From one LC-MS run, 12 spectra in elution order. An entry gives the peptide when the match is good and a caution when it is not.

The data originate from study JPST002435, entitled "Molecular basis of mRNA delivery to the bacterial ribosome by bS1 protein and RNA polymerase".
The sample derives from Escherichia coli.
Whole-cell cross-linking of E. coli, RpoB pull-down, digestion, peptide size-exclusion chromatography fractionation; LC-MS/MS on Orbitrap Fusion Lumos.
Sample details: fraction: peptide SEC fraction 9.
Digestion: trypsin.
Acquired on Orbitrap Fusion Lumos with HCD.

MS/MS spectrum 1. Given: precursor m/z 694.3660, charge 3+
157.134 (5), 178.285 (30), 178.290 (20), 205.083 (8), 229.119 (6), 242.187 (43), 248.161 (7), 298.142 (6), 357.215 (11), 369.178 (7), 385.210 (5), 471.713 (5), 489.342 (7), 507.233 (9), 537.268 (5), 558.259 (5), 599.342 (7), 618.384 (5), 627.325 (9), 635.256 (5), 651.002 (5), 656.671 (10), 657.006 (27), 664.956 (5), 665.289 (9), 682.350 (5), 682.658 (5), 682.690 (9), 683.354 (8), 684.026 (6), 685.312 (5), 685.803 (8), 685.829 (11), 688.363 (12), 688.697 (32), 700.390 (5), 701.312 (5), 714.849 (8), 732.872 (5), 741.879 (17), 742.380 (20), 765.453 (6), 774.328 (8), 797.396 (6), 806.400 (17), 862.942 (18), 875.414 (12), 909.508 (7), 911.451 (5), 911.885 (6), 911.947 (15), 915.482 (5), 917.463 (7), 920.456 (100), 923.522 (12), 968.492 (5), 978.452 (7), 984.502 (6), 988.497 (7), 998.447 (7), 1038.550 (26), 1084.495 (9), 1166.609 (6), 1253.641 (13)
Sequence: no reliable match

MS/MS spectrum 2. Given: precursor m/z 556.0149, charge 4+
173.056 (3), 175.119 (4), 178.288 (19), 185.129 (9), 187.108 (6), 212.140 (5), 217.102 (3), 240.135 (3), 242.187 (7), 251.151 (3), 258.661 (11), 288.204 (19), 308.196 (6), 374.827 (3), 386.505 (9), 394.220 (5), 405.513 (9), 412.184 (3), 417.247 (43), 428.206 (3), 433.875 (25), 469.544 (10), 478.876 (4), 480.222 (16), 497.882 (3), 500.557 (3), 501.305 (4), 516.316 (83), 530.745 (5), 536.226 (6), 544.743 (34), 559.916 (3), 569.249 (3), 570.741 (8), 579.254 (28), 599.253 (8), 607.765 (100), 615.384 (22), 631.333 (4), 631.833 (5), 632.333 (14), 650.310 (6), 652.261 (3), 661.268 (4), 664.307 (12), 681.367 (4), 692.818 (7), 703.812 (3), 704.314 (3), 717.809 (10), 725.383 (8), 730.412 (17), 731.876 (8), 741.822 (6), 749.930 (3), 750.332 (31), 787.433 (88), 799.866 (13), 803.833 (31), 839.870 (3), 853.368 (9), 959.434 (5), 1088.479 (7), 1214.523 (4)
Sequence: unidentified

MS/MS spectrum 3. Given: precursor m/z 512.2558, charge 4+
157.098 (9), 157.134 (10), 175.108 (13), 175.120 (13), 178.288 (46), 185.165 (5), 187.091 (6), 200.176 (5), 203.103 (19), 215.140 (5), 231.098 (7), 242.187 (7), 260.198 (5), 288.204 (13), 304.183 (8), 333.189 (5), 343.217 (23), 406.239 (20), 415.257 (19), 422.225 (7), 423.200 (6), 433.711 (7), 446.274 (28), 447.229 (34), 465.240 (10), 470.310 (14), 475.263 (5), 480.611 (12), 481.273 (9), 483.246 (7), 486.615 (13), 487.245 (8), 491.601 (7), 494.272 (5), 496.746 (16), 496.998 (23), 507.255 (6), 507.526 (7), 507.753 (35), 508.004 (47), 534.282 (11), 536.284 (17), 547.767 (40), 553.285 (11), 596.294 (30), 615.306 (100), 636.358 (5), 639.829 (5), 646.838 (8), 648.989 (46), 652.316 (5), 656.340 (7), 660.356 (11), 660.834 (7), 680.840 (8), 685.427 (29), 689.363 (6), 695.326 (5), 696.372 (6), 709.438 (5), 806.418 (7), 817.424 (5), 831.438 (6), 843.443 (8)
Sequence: none found

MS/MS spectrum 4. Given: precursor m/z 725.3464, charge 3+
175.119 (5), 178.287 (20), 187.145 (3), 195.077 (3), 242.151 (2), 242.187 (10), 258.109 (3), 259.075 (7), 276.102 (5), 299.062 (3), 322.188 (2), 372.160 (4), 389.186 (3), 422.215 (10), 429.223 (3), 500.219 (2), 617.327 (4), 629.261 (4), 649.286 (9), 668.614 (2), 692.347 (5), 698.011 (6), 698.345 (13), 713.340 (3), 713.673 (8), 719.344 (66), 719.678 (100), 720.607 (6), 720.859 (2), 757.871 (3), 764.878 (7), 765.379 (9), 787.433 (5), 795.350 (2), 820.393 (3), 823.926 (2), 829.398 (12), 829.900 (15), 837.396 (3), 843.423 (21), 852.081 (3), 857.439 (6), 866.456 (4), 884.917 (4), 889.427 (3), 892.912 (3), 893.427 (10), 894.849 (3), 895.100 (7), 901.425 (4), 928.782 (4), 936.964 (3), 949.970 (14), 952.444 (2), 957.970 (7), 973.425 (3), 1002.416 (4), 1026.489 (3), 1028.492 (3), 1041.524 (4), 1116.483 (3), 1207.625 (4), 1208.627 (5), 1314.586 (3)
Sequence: QM(ox)LQEMGRE(me)PTPEELAER
Conf.: 0.70
Could also be: QM(ox)LQE(me)MGREPTPEELAER (0.10); QM(ox)LQEMGR(me)EPTPEELAER (0.05)
Too few site-determining ions to place the modification firmly.
Fragment matches for the leading candidate: 175.119 (y1); 242.151 (LQ internal); 258.109 (QE internal); 259.075 (b2-NH3); 276.102 (b2); 372.160 (b3-NH3); 389.186 (b3); 422.215 (y7²⁺); 500.219 (b4-NH3); 617.327 (y5); 629.261 (b5-NH3); 719.344 (p-H2O³⁺); 719.678 (p-NH3³⁺); 764.878 (y13²⁺); 765.379 (y13²⁺+i); 820.393 (y14-H2O²⁺); 829.398 (y14²⁺); 829.900 (y14²⁺+i); 843.423 (y7); 884.917 (y15-NH3²⁺); 893.427 (y15²⁺); 949.970 (y16²⁺); 973.425 (b8-NH3); 1041.524 (y9); 1116.483 (b9-NH3); 1314.586 (b11-NH3)

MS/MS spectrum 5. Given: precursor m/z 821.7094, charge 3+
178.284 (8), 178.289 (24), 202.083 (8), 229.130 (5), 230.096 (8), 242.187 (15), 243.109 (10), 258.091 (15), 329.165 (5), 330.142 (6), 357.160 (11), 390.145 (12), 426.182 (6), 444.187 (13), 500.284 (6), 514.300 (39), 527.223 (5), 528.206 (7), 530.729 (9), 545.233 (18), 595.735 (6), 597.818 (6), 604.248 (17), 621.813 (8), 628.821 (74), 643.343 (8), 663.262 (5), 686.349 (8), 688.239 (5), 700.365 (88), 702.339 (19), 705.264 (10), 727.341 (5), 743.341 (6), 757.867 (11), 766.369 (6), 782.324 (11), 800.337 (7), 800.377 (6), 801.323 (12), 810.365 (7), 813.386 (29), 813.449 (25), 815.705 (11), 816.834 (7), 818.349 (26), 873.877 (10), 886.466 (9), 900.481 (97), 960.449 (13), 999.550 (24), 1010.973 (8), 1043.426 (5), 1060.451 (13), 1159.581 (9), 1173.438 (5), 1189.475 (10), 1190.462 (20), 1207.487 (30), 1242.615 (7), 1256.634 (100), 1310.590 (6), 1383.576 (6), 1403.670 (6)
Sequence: SNQNTC(cam)INQM(ox)PC(cam)VSLGEPVE(me)R
Conf.: 0.80
Fragment matches: 202.083 (b2); 230.096 (PC(cam)-CO internal); 243.109 (NQ internal); 258.091 (PC(cam) internal); 330.142 (b3); 357.160 (PC(cam)V internal); 390.145 (NQM(ox) internal); 444.187 (b4); 500.284 (y9²⁺); 514.300 (y4); 527.223 (b5-H2O); 528.206 (b5-NH3); 545.233 (b5); 628.821 (y11²⁺); 643.343 (y5); 688.239 (b6-NH3); 700.365 (y6); 702.339 (y12²⁺); 705.264 (b6); 766.369 (y13²⁺); 800.337 (b7-H2O); 800.377 (p-CH4SO³⁺); 801.323 (b7-NH3); 813.449 (y7); 815.705 (p-H2O³⁺); 818.349 (b7); 900.481 (y8); 999.550 (y9); 1043.426 (b9-NH3); 1060.451 (b9); 1159.581 (y10); 1189.475 (b10-H2O); 1190.462 (b10-NH3); 1207.487 (b10); 1256.634 (y11); 1403.670 (y12)

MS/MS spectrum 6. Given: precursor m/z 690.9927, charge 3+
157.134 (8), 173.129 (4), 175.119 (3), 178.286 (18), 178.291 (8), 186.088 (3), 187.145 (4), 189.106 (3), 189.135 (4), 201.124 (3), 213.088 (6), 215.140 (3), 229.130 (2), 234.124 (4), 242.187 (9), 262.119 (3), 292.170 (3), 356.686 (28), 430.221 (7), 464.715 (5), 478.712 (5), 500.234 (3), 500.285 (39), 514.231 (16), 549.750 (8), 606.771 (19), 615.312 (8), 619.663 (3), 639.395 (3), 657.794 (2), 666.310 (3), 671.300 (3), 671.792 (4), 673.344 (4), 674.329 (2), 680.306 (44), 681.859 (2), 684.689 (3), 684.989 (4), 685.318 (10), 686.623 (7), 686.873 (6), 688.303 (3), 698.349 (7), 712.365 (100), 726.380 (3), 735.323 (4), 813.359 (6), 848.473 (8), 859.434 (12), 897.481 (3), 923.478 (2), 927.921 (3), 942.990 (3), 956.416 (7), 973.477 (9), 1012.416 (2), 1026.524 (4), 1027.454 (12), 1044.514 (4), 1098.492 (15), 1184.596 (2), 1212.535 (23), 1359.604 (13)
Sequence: TVTHMQDE(me)AANFPDPVD(me)R
Conf.: 0.65
Could also be: TVTHMQDE(me)AANFPDPVDR(me) (0.20)
Too few site-determining ions to place the modification firmly.
Fragment matches for the leading candidate: 173.129 (a2); 175.119 (y1); 186.088 (AN internal); 201.124 (b2); 213.088 (PD internal); 234.124 (NF-CO internal); 262.119 (NF internal); 356.686 (y6²⁺); 430.221 (y7²⁺); 478.712 (b8²⁺); 500.285 (y4); 514.231 (b9²⁺); 549.750 (b10²⁺); 606.771 (b11²⁺); 615.312 (y5); 671.300 (b12-H2O²⁺); 671.792 (b12-NH3²⁺); 680.306 (b12²⁺); 684.989 (p-H2O³⁺); 685.318 (p-NH3³⁺); 712.365 (y6); 813.359 (b7); 859.434 (y7); 956.416 (b8); 973.477 (y8); 1027.454 (b9); 1044.514 (y9); 1098.492 (b10); 1212.535 (b11); 1359.604 (b12)

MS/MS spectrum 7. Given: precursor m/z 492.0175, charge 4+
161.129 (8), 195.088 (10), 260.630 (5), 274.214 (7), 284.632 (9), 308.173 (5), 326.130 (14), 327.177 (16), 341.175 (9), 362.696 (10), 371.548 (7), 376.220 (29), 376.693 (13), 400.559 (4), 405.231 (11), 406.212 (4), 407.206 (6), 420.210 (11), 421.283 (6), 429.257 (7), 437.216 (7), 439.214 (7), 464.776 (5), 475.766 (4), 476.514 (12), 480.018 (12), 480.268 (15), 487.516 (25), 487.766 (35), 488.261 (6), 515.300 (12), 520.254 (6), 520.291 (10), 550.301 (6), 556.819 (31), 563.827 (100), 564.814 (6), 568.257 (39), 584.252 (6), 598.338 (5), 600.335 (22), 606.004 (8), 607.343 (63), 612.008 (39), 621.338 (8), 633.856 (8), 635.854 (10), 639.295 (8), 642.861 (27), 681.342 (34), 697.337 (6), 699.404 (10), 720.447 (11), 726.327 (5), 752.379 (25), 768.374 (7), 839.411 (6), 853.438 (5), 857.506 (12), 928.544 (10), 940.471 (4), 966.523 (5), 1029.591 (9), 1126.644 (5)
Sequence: no confident match

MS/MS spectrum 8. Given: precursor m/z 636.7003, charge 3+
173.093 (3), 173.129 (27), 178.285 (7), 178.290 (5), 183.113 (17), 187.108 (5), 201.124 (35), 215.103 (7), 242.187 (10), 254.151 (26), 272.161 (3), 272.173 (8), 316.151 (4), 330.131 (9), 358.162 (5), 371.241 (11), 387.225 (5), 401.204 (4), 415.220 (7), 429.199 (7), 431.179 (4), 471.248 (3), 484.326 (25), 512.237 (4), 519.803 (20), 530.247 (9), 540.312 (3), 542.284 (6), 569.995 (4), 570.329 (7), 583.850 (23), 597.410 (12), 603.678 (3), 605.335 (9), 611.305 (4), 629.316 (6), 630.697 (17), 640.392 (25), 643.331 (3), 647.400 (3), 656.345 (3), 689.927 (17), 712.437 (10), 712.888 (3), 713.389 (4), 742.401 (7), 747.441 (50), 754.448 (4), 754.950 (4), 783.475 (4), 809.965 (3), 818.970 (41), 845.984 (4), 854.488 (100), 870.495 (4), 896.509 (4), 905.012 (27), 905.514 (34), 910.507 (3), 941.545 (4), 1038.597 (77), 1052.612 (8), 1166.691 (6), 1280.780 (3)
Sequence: VTAE(me)DVLKPGTADILVPR
Conf.: 0.75
Could also be: VTAED(me)VLKPGTADILVPR (0.15)
Too few site-determining ions to place the modification firmly.
Fragment matches for the leading candidate: 173.093 (TA internal); 173.129 (a2); 183.113 (b2-H2O); 187.108 (AE(me)-CO internal); 201.124 (b2); 215.103 (AE(me) internal); 242.187 (LK internal); 254.151 (b3-H2O); 272.161 (b3); 272.173 (y2); 316.151 (TAE(me) internal); 330.131 (AE(me)D internal); 358.162 (E(me)DV internal); 371.241 (y3); 387.225 (a4); 401.204 (TADI internal); 415.220 (b4); 429.199 (AE(me)DV internal); 431.179 (TAE(me)D internal); 471.248 (E(me)DVL internal); 484.326 (y4); 512.237 (b5-H2O); 519.803 (y10²⁺); 530.247 (b5); 569.995 (y16³⁺); 570.329 (y16³⁺+i); 583.850 (y11²⁺); 597.410 (y5); 603.678 (y17³⁺); 611.305 (b6-H2O); 629.316 (b6); 630.697 (p-H2O³⁺); 640.392 (y12²⁺); 656.345 (b13²⁺); 689.927 (y13²⁺); 712.437 (y6); 712.888 (b14²⁺); 713.389 (b14²⁺+i); 742.401 (b7); 747.441 (y14²⁺); 783.475 (y7); 809.965 (b16-H2O²⁺); 818.970 (b16²⁺); 854.488 (y16²⁺); 870.495 (b8); 905.012 (y17²⁺); 905.514 (y17²⁺+i); 941.545 (y9); 1038.597 (y10); 1166.691 (y11)

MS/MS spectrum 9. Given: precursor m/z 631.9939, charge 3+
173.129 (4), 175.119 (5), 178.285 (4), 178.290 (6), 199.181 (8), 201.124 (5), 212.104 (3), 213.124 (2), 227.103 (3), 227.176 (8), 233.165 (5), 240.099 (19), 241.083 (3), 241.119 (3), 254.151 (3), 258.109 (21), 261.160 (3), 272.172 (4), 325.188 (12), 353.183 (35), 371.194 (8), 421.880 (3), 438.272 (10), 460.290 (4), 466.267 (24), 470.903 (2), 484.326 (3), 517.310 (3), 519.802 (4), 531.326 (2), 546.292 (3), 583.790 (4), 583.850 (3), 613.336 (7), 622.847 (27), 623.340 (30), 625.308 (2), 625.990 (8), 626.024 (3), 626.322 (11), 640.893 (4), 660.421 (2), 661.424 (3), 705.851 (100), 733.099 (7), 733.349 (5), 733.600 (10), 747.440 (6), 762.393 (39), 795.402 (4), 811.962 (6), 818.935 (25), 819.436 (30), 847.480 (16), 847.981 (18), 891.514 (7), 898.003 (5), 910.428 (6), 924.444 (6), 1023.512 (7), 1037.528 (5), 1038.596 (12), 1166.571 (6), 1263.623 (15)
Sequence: no confident match

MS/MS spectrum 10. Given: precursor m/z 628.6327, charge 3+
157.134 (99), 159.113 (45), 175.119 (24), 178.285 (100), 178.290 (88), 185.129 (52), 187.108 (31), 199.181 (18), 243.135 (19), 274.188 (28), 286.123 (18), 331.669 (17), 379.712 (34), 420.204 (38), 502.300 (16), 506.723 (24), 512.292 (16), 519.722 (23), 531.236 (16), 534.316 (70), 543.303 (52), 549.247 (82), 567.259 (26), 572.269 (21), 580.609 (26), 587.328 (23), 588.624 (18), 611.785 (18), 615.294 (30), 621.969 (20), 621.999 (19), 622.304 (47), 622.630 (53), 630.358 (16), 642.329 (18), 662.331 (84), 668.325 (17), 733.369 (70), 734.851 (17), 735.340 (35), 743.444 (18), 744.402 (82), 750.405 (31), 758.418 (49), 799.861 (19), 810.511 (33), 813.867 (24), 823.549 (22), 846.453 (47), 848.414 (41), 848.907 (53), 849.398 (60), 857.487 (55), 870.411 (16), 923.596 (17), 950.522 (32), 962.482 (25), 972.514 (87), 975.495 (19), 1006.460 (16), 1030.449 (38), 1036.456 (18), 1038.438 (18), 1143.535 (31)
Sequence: ALTEANGDIELAIENMR plus an aluminium ion in place of three protons (+23.958 Da), site not determined
Conf.: 0.90
Fragment matches: 157.134 (a2); 175.119 (y1); 185.129 (b2); 331.669 (y5²⁺); 420.204 (y3); 531.236 (y4-H2O); 549.247 (y4); 567.259 (y15³⁺); 622.630 (p-H2O³⁺); 662.331 (y5); 733.369 (y6); 735.340 (y13²⁺); 799.861 (y14²⁺); 846.453 (y7); 975.495 (y8); 1038.438 (b10)

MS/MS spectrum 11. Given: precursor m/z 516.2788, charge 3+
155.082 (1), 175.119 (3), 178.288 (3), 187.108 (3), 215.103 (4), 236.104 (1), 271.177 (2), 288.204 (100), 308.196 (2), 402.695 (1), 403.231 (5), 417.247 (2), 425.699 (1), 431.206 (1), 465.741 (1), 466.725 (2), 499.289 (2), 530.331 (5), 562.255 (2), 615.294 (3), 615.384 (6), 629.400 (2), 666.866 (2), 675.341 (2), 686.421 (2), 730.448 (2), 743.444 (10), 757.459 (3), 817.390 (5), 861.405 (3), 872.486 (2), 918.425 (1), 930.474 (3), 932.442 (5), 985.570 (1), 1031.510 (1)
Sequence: AE(me)ISM(ox)LEGAVLDIR
Conf.: 0.90
Fragment matches: 175.119 (y1); 187.108 (a2); 215.103 (b2); 271.177 (y2-NH3); 288.204 (y2); 308.196 (y5²⁺); 403.231 (y3); 499.289 (y4-NH3); 562.255 (b5); 615.384 (y5); 666.866 (y12²⁺); 675.341 (b6); 686.421 (y6); 743.444 (y7); 861.405 (b8); 872.486 (y8); 932.442 (b9); 985.570 (y9); 1031.510 (b10)

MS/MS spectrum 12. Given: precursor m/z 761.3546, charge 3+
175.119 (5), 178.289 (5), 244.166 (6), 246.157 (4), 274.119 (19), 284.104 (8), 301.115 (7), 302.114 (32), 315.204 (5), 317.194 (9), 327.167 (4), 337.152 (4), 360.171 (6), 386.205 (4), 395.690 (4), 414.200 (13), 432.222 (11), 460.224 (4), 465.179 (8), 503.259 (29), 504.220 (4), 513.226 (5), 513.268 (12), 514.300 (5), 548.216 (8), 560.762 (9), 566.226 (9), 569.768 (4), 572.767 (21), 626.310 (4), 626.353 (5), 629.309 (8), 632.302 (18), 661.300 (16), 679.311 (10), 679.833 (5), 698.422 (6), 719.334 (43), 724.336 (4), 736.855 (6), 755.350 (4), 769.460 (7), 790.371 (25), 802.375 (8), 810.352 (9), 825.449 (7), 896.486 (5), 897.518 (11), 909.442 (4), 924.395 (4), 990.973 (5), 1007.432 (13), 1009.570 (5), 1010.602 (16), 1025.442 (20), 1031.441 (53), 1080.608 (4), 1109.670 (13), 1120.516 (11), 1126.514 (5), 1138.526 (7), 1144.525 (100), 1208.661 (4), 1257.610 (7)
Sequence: DWYTLMNTIIN(-nh3)GSASEADAAR
Conf.: 0.70
Fragment matches: 175.119 (y1); 246.157 (y2); 274.119 (a2); 284.104 (b2-H2O); 302.114 (b2); 317.194 (y3); 360.171 (y7²⁺); 395.690 (y8²⁺); 432.222 (y4); 460.224 (TLMN internal); 465.179 (b3); 503.259 (y5); 548.216 (b4-H2O); 566.226 (b4); 572.767 (y12²⁺); 629.309 (y13²⁺); 632.302 (y6); 661.300 (b5-H2O); 679.311 (b5); 679.833 (y14²⁺); 719.334 (y7); 736.855 (y15²⁺); 755.350 (p-H2O³⁺); 790.371 (y8); 802.375 (y16²⁺); 810.352 (b6); 909.442 (y18²⁺); 924.395 (b7); 990.973 (y19²⁺); 1007.432 (b8-H2O); 1025.442 (b8); 1031.441 (y11); 1120.516 (b9-H2O); 1126.514 (y12-H2O); 1138.526 (b9); 1144.525 (y12); 1257.610 (y13)